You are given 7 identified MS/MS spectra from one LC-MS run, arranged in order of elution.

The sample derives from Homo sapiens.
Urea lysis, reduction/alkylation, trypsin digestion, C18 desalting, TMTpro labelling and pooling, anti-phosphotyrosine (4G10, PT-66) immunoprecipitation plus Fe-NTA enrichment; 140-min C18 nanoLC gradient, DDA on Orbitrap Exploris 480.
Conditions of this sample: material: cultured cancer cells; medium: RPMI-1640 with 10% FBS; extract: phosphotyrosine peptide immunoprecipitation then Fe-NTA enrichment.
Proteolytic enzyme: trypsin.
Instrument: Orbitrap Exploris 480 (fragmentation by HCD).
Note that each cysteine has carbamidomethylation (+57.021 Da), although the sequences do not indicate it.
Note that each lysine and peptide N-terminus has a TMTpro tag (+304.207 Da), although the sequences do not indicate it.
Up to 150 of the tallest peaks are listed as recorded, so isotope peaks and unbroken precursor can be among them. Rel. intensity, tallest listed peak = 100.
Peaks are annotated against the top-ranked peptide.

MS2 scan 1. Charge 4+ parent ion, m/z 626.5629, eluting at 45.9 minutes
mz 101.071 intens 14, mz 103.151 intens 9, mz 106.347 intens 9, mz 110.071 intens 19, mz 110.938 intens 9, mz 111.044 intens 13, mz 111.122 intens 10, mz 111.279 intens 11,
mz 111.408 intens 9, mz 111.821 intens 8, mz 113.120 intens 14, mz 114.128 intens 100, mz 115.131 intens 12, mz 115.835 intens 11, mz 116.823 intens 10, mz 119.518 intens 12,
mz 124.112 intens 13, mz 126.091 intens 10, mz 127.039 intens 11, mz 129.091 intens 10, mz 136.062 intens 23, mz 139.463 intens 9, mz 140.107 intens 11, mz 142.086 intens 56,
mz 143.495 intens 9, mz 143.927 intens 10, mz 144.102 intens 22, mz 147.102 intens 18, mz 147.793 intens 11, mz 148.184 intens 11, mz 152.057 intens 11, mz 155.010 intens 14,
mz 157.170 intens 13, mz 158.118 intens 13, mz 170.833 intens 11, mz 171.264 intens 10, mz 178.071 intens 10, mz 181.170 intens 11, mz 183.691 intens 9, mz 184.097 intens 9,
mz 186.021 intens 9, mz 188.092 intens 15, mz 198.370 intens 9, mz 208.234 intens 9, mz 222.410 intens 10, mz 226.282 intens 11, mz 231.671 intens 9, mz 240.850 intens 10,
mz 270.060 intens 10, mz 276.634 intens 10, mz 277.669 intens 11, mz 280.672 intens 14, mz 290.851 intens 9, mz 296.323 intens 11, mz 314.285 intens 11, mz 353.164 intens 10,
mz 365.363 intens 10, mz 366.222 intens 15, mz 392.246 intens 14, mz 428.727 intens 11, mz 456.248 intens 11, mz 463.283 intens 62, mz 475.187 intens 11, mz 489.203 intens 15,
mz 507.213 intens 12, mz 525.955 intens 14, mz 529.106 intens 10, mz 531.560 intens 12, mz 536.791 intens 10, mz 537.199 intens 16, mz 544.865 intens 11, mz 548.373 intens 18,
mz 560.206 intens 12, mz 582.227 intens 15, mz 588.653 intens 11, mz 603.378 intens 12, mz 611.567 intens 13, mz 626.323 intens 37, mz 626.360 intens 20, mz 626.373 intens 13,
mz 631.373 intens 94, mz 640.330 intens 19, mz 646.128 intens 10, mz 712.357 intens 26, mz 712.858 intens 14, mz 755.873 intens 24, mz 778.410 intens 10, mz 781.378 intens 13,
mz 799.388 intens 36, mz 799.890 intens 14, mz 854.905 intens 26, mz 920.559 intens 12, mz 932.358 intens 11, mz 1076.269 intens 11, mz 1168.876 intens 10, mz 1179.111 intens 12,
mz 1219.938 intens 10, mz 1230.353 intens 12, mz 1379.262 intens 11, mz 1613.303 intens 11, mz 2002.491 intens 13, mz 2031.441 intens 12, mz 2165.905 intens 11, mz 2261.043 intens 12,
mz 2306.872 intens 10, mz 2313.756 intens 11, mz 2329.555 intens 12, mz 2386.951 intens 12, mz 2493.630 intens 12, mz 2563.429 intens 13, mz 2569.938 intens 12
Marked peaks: 548.373 -> y2, 640.330 -> y7 2+, 712.357 -> y9 2+, 755.873 -> y10 2+, 799.388 -> y11 2+, 392.246 -> b1, 463.283 -> b2, 631.373 -> b4, 778.410 -> b5, 854.905 -> y12-NH3 2+, 603.378 -> a4, 101.071 -> imm Q, 712.858 -> y9 2+ iso1, 799.890 -> y11 2+ iso1
Best match: SAPAM[+15.9949]QSSGSFNY[+79.9663]ARPK (prob. 99%)
Modified residues: oxidation on M5 and phosphorylation on Y13 | Calculated monoisotopic mass: 2502.2224 Da | Explained intensity: 23% | Bonds covered: 9 of 16 | Taxon: Homo sapiens

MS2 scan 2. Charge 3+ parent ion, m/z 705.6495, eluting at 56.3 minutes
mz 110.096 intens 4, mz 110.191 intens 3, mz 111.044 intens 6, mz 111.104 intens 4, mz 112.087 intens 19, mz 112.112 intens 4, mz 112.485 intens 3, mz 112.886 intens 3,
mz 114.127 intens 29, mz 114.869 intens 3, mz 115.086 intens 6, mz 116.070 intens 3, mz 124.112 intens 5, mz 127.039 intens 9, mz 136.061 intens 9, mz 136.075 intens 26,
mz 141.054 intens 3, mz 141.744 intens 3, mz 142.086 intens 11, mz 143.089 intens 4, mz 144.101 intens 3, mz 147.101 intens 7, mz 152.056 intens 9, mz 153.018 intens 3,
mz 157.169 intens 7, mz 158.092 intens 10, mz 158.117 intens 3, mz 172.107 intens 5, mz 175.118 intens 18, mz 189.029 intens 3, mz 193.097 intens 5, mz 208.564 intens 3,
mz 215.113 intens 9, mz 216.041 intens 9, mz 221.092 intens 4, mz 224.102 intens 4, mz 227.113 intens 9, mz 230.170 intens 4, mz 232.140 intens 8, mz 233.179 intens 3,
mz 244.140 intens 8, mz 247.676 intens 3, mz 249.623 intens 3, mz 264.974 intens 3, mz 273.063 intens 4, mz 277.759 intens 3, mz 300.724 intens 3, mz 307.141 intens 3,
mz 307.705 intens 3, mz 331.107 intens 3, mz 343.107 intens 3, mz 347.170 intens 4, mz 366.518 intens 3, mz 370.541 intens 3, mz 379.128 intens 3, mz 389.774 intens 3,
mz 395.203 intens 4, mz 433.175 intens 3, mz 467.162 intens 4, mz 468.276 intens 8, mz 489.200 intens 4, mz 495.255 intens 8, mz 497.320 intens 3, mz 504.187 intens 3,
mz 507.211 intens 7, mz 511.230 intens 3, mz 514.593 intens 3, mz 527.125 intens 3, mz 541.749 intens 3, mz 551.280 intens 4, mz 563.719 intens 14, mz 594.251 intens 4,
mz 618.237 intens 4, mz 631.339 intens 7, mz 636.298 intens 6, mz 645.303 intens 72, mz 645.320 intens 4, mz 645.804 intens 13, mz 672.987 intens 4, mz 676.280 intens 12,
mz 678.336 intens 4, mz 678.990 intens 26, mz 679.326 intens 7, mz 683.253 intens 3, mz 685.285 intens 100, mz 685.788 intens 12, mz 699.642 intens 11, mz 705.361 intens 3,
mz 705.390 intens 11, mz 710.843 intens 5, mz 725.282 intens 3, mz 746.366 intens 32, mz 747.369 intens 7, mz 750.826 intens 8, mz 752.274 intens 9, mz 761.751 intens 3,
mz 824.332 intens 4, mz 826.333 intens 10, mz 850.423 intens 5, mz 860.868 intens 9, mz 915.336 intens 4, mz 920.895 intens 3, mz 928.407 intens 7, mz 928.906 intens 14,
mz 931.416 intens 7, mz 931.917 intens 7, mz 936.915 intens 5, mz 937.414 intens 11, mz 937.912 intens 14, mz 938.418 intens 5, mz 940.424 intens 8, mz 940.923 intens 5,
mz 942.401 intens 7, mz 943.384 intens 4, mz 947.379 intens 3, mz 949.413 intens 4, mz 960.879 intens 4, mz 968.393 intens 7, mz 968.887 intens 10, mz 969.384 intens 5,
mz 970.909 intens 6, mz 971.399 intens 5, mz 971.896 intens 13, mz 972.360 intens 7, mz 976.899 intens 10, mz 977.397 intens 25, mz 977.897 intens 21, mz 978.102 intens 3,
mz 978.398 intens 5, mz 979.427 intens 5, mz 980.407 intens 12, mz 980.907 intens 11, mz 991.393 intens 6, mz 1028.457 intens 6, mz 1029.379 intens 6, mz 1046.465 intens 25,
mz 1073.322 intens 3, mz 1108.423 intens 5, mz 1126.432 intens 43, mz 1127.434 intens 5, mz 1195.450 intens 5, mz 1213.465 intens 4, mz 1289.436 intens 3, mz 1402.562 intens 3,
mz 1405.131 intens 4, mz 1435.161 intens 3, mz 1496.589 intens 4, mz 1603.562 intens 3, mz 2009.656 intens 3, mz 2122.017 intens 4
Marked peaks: 175.118 -> y1, 232.140 -> y2, 395.203 -> y3, 752.274 -> y6, 915.336 -> y7, 972.360 -> y8, 1029.379 -> y9, 1126.432 -> y10, 563.719 -> y10 2+, 685.285 -> y12 2+, 824.332 -> y14 2+, 468.276 -> b1, 631.339 -> b2, 746.366 -> b3, 495.255 -> b5 2+, 710.843 -> b10 2+, 860.868 -> b12 2+, 942.401 -> b13 2+, 970.909 -> b14 2+, 158.092 -> y1-NH3, 215.113 -> y2-NH3, 676.280 -> y12-H2O 2+, 672.987 -> precursor-H3PO4 3+, 699.642 -> precursor-H2O 3+, 112.087 -> imm R-NH3, 136.075 -> imm Y, 216.041 -> imm Y(ph), 685.788 -> y12 2+ iso1, 747.369 -> b3 iso1, 1127.434 -> y10 iso1
Best match: YYDSRPGGYGY[+79.9663]GYGR (prob. 95%)
Modified residues: phosphorylation on Y11 | Calculated monoisotopic mass: 2113.9220 Da | Explained intensity: 35% | Bonds covered: 12 of 14 | Taxon: Homo sapiens

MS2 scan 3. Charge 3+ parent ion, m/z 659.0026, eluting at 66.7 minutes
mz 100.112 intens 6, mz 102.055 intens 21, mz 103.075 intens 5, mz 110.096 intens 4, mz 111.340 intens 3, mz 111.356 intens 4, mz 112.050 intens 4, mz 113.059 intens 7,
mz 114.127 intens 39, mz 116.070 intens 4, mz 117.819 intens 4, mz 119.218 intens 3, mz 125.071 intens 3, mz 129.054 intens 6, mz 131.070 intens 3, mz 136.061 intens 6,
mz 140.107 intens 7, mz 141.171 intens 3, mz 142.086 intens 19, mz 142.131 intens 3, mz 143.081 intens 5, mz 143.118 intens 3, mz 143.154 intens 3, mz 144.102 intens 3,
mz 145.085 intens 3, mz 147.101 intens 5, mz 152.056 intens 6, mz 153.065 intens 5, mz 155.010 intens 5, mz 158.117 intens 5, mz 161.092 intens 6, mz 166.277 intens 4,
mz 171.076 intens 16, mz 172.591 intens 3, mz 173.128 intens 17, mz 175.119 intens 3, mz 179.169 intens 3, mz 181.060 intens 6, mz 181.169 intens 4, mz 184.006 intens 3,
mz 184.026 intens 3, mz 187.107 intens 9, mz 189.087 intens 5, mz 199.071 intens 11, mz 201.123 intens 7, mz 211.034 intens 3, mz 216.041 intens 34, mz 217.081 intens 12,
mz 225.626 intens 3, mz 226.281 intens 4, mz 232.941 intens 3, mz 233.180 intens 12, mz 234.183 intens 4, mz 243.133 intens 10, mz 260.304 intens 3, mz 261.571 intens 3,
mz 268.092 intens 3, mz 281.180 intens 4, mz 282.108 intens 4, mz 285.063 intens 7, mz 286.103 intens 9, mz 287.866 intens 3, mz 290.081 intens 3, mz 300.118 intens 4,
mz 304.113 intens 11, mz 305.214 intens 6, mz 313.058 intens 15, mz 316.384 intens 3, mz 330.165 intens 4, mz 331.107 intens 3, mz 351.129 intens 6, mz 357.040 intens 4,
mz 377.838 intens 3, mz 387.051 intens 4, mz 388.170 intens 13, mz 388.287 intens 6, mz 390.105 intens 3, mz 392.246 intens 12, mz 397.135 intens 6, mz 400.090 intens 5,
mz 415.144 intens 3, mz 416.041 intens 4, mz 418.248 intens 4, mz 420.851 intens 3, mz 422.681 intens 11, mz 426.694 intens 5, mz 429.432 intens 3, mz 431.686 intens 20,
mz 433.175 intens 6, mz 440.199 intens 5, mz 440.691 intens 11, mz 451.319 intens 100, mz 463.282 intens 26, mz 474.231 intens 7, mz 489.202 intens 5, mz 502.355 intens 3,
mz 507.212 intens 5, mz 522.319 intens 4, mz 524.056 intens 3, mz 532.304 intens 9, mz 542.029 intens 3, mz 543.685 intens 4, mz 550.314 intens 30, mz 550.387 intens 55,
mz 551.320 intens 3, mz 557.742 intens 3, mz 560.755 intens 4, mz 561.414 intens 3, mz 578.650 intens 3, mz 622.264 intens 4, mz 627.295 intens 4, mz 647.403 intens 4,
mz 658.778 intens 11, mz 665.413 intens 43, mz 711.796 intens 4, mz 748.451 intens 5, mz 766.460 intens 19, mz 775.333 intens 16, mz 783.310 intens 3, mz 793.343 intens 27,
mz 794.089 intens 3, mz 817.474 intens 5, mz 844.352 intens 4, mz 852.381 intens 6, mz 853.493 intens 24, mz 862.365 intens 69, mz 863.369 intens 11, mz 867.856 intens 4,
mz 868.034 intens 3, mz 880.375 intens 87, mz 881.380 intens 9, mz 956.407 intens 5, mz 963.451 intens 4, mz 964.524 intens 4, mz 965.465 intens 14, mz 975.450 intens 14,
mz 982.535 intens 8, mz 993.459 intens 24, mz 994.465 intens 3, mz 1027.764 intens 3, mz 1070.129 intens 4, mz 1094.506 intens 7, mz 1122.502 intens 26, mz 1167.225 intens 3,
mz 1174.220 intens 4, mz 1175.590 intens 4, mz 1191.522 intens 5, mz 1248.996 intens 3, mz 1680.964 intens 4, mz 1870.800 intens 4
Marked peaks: 451.319 -> y1, 550.387 -> y2, 665.413 -> y3, 766.460 -> y4, 853.493 -> y5, 982.535 -> y6, 392.246 -> b1, 463.282 -> b2, 550.314 -> b3, 793.343 -> b4, 880.375 -> b5, 993.459 -> b6, 1122.502 -> b7, 647.403 -> y3-H2O, 748.451 -> y4-H2O, 418.248 -> y5-H2O 2+, 964.524 -> y6-H2O, 532.304 -> b3-H2O, 775.333 -> b4-H2O, 862.365 -> b5-H2O, 975.450 -> b6-H2O, 1191.522 -> b8-H2O, 522.319 -> a3, 852.381 -> a5, 965.465 -> a6, 1094.506 -> a7, 161.092 -> int. ST-CO, 171.076 -> int. ST-H2O, 173.128 -> int. SL-CO, 189.087 -> int. ST, 199.071 -> int. ES-H2O, 201.123 -> int. SL, 217.081 -> int. ES, 243.133 -> int. LE, 286.103 -> int. STD-H2O, 304.113 -> int. STD, 330.165 -> int. SLE, 102.055 -> imm E, 216.041 -> imm Y(ph), 305.214 -> whole tag, 551.320 -> b3 iso1, 863.369 -> b5-H2O iso1, 881.380 -> b5 iso1, 994.465 -> b6 iso1
Best match: SASY[+79.9663]SLESTDVK (prob. 99%)
Modified residues: phosphorylation on Y4 | Calculated monoisotopic mass: 1973.9844 Da | Explained intensity: 60% | Bonds covered: 11 of 11 | Taxon: Homo sapiens

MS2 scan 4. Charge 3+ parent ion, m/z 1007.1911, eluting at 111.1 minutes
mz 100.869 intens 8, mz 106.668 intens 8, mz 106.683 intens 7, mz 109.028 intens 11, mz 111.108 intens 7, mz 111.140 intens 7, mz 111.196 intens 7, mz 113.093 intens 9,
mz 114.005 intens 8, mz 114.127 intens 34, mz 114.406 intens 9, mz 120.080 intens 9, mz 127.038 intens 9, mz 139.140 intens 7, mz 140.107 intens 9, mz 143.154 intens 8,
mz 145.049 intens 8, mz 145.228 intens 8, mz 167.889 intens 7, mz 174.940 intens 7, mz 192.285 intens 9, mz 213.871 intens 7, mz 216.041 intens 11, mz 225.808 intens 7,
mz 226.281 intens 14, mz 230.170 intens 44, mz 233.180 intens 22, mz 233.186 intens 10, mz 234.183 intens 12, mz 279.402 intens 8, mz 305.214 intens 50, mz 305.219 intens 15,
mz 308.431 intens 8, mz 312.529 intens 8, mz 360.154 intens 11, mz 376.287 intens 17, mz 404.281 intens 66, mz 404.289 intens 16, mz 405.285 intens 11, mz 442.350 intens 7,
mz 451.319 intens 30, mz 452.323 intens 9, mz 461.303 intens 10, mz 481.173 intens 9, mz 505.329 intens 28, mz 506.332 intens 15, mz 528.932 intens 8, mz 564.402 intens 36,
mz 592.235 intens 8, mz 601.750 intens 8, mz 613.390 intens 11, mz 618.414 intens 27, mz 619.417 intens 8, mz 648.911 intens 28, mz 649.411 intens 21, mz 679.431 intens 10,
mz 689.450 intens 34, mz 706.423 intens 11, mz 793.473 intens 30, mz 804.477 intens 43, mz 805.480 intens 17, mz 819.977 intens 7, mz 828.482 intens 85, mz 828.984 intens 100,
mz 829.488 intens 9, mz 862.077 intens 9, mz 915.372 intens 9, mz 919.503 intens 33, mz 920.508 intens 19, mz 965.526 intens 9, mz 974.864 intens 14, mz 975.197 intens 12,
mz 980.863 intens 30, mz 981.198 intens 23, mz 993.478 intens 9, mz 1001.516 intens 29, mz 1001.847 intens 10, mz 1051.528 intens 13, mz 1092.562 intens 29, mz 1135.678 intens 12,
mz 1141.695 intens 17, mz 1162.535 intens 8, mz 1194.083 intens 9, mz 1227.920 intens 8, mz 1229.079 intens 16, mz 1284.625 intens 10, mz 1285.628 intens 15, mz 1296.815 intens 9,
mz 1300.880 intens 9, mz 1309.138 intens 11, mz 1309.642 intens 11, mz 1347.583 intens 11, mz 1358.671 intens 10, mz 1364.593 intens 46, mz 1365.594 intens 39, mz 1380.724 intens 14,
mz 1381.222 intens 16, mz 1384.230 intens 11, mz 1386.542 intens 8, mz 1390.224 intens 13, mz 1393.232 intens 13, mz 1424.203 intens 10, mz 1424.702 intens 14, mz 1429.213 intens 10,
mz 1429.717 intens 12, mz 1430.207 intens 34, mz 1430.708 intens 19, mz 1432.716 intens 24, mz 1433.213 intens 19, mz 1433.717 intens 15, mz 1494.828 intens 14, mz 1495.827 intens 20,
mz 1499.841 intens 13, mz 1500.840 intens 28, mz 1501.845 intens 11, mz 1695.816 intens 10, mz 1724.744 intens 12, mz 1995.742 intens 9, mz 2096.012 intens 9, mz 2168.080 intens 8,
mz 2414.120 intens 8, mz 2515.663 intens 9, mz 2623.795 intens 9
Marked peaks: 451.319 -> y1, 564.402 -> y2, 679.431 -> y3, 793.473 -> y4, 613.390 -> y5 2+, 1296.815 -> y6, 648.911 -> y6 2+, 706.423 -> y7 2+, 828.482 -> y9 2+, 404.281 -> b1, 505.329 -> b2, 618.414 -> b3, 689.450 -> b4, 804.477 -> b5, 919.503 -> b6, 1162.535 -> b7, 1364.593 -> b9, 819.977 -> y9-NH3 2+, 376.287 -> a1, 1001.516 -> precursor-NH3 3+, 360.154 -> int. DPF, 120.080 -> imm F, 216.041 -> imm Y(ph), 305.214 -> whole tag, 405.285 -> b1 iso1, 452.323 -> y1 iso1, 506.332 -> b2 iso1, 619.417 -> b3 iso1, 649.411 -> y6 2+ iso1, 805.480 -> b5 iso1, 828.984 -> y9 2+ iso1, 829.488 -> y9 2+ iso2, 920.508 -> b6 iso1, 1001.847 -> precursor-NH3 3+ iso1, 1365.594 -> b9 iso1
Best match: VTIADDY[+79.9663]SDPFDAKNDLK (prob. 99%)
Modified residues: phosphorylation on Y7 | Calculated monoisotopic mass: 3018.5409 Da | Explained intensity: 46% | Bonds covered: 15 of 17 | Taxon: Homo sapiens

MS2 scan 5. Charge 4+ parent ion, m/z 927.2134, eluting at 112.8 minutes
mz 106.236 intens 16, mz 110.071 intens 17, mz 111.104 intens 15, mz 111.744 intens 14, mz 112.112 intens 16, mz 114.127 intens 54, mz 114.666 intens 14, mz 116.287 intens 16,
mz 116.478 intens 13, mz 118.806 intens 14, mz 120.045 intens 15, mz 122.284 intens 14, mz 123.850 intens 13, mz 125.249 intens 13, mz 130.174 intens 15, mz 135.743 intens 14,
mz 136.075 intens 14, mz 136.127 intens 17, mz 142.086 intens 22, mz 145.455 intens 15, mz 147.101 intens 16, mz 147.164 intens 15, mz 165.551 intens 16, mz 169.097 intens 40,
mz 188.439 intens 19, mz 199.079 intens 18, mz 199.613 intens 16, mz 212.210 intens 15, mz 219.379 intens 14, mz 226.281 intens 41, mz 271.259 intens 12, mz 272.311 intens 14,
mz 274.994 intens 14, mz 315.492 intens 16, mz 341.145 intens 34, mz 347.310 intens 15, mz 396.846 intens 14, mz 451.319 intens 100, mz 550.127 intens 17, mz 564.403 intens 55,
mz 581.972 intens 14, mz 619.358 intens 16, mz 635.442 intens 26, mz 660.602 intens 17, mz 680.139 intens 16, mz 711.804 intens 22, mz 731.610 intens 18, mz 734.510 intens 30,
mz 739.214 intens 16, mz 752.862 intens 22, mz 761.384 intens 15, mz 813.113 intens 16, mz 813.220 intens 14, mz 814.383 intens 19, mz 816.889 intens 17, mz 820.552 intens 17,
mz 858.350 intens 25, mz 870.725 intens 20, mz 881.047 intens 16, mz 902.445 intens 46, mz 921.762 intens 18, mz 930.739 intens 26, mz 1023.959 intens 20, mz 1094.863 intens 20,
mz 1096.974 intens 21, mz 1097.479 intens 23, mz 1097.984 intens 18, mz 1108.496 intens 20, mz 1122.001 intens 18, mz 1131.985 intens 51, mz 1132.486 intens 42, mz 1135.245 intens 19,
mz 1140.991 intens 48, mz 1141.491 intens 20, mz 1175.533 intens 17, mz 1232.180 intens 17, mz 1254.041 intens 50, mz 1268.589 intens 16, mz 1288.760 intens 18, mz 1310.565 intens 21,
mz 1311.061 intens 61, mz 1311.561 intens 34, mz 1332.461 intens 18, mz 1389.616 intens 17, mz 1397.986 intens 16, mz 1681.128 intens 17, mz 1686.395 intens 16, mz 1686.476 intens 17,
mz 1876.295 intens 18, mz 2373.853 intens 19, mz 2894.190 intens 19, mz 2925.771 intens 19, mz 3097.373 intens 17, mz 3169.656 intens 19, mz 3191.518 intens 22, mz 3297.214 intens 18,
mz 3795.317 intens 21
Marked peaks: 451.319 -> y1, 564.403 -> y2, 635.442 -> y3, 734.510 -> y4, 1268.589 -> b9, 752.862 -> b11 2+, 816.889 -> b12 2+, 1096.974 -> b16 2+, 1310.565 -> b20 2+, 1131.985 -> b17-NH3 2+, 3191.518 -> b27-CH4SO, 110.071 -> imm H, 136.075 -> imm Y, 1097.479 -> b16 2+ iso1, 1097.984 -> b16 2+ iso2, 1132.486 -> b17-NH3 2+ iso1, 1311.061 -> b20 2+ iso1, 1311.561 -> b20 2+ iso2
Best match: CIGEGQFGDVHQGIY[+79.9663]M[+15.9949]SPENPALAVAIK (prob. 90%)
Modified residues: phosphorylation on Y15 and oxidation on M16 | Calculated monoisotopic mass: 3704.8229 Da | Explained intensity: 28% | Bonds covered: 9 of 27 | Taxon: Homo sapiens

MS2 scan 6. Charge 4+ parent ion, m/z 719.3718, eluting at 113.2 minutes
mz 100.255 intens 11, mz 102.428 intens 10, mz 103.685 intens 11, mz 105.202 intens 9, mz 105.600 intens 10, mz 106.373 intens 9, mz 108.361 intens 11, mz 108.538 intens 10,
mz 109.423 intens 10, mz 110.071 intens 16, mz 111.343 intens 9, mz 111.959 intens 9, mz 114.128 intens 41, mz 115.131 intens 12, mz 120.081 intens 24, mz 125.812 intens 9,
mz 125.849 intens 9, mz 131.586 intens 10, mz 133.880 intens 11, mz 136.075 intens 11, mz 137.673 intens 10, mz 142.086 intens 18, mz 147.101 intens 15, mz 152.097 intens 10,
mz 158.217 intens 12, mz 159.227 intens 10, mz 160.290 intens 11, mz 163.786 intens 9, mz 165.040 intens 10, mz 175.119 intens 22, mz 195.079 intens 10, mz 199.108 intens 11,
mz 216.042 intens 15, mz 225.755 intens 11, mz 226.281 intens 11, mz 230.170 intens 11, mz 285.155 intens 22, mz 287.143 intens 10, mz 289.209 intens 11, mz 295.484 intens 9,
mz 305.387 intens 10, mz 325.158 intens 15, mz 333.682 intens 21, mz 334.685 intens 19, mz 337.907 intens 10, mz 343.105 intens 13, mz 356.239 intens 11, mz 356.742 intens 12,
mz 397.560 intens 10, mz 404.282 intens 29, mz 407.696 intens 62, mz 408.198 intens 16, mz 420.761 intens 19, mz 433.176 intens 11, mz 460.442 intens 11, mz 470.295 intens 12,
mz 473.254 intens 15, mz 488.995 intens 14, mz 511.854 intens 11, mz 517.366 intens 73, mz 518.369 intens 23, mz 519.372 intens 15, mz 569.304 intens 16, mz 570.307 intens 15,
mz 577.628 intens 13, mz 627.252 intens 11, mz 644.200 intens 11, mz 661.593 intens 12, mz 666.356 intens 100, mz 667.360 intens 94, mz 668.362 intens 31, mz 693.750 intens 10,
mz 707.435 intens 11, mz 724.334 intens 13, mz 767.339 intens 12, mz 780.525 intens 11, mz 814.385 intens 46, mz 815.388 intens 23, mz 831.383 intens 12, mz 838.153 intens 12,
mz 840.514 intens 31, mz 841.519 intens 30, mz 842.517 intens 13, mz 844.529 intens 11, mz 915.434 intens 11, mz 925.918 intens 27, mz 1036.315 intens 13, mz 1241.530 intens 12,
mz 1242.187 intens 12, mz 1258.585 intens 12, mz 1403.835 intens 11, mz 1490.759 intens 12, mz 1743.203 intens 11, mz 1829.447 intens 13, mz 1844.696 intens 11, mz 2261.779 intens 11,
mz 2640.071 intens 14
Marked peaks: 175.119 -> y1, 569.304 -> y5, 285.155 -> y5 2+, 666.356 -> y6, 333.682 -> y6 2+, 404.282 -> b1, 517.366 -> b2, 840.514 -> b5, 136.075 -> imm Y, 216.042 -> imm Y(ph), 518.369 -> b2 iso1, 519.372 -> b2 iso2, 841.519 -> b5 iso1, 842.517 -> b5 iso2
Best match: VLPPEVADGGVVDSGVY[+79.9663]AVPPPAER (prob. 90%)
Modified residues: phosphorylation on Y17 | Calculated monoisotopic mass: 2873.4537 Da | Explained intensity: 26% | Bonds covered: 6 of 24 | Taxon: Homo sapiens

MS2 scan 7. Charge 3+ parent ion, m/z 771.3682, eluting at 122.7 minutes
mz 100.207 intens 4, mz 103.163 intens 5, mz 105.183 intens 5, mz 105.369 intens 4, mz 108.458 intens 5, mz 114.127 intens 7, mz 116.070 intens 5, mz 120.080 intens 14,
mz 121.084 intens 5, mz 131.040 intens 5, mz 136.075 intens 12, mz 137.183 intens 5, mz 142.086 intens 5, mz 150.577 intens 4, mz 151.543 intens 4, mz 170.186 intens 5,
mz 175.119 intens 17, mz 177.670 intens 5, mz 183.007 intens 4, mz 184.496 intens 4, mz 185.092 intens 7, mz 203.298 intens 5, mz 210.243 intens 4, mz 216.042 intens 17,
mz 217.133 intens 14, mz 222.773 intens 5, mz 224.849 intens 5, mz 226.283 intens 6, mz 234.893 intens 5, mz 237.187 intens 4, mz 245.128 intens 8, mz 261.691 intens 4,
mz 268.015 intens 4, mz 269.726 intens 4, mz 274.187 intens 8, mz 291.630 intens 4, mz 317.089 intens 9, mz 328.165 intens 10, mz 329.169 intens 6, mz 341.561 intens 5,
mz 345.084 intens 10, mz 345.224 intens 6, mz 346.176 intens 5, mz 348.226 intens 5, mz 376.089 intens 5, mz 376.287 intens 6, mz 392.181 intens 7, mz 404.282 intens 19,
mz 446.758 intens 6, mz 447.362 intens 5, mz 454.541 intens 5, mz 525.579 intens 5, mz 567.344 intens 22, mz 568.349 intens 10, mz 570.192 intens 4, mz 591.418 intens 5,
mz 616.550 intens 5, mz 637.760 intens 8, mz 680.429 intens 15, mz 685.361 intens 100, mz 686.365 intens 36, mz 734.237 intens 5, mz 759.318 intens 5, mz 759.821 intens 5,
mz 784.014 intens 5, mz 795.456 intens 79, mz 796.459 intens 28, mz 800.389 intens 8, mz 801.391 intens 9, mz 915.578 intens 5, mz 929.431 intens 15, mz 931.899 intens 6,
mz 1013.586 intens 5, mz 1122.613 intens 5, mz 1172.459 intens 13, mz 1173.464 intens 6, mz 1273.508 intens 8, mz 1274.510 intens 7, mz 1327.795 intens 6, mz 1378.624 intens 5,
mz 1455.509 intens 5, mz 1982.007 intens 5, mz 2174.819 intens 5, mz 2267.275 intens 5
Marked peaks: 175.119 -> y1, 274.187 -> y2, 345.224 -> y3, 685.361 -> y6, 800.389 -> y7, 929.431 -> y8, 1172.459 -> y9, 1273.508 -> y10, 759.318 -> y12 2+, 404.282 -> b1, 567.344 -> b2, 680.429 -> b3, 795.456 -> b4, 392.181 -> y7-NH3 2+, 1122.613 -> b7-H2O, 376.287 -> a1, 217.133 -> int. PF-CO, 245.128 -> int. PF, 317.089 -> int. TY[+79.9663]-CO, 328.165 -> int. PFT-H2O, 345.084 -> int. TY[+79.9663], 346.176 -> int. PFT, 120.080 -> imm F, 136.075 -> imm Y, 216.042 -> imm Y(ph), 568.349 -> b2 iso1, 686.365 -> y6 iso1, 759.821 -> y12 2+ iso1, 796.459 -> b4 iso1, 1173.464 -> y9 iso1, 1274.510 -> y10 iso1
Best match: VYIDPFTY[+79.9663]EDPNEAVR (prob. 99%)
Modified residues: phosphorylation on Y8 | Calculated monoisotopic mass: 2311.0734 Da | Explained intensity: 66% | Bonds covered: 12 of 15